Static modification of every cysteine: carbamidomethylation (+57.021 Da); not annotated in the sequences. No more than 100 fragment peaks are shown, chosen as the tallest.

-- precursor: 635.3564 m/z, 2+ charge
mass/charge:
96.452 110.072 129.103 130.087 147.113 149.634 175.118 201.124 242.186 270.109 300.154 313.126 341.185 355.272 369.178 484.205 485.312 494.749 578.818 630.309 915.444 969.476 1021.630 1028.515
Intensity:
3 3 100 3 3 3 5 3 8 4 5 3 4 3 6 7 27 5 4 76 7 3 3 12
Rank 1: IKLDAVPGDVDK - very likely
Modifications: none | Formula: C56H96N14O19 | Precursor mass error: +0.5 ppm | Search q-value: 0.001
Labelled peaks:
y1-18: 129.103
y1-17: 130.087
y1: 147.113
b2: 242.186
internal-PGD: 270.109
internal-LDA: 300.154
b3: 355.272
internal-VPGD: 369.178
internal-PGDVD: 484.205
y11^2: 578.818
y6: 630.309
y9: 915.444
y10: 1028.515

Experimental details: The digesting enzyme was trypsin.